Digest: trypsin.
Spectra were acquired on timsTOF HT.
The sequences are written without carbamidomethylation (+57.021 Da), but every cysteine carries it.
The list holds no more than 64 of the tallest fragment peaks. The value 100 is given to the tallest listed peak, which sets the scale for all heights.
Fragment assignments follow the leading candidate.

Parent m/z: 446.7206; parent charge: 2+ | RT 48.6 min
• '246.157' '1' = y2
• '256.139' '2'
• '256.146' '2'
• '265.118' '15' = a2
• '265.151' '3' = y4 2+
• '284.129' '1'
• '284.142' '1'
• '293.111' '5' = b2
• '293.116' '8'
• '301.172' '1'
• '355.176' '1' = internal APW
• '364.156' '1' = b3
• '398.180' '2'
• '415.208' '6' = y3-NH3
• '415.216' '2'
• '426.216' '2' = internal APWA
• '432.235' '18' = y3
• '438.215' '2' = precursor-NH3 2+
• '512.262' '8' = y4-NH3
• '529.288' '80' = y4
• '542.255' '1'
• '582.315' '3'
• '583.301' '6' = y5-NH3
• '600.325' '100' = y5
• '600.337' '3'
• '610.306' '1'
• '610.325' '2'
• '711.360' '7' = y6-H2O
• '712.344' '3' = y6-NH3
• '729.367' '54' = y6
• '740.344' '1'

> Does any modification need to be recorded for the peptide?
No, nothing to report.

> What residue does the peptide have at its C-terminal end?
Arginine (R).

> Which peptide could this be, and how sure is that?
{"YEAPWAR": "very strong, 99%"}